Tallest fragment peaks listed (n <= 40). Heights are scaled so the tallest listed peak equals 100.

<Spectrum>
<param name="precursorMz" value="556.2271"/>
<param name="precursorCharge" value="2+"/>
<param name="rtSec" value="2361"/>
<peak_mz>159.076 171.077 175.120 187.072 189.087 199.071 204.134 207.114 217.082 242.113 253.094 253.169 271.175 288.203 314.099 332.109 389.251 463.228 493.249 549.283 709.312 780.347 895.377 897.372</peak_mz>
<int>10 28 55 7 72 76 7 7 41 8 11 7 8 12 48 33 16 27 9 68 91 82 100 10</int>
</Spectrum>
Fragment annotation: DA-28 internal = 159.08; y1 = 175.12; DA internal = 187.07; a2 = 189.09; b2-18 = 199.07; b2 = 217.08; y2-17 = 271.18; y2 = 288.20; b3-18 = 314.10; b3 = 332.11; y3 = 389.25; y4 = 549.28; y5 = 709.31; y6 = 780.35; y7 = 895.38
Proposed sequence: DTDAC[Carbamidomethyl]C[Carbamidomethyl]TLR
ID confidence: 0.99
Monoisotopic mass: 1110.4434 Da; Bonds covered: 7 of 8; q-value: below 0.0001; Protein match: Adenosine 5'-phosphosulfate reductase (cysH, Q5LQ61); Species: Ruegeria pomeroyi; Observed mass: 1110.440 Da; Stretches of unproven order: D1-T2

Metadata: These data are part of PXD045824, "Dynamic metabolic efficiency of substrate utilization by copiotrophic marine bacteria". The study's record names Alteromonas macleodii and Ruegeria pomeroyi DSS-3. Protein extracts, tryptic digest; trap and C18 Reprosil-Gold nanoLC column, 190 min formic acid/acetonitrile gradient; Orbitrap Fusion, orbitrap MS1 at 240000 resolution, data-dependent ion-trap MS/MS, label-free. Sample details: strain: DSS-3; material: cells; medium: acetate. Digest: trypsin. Recorded on Orbitrap Fusion.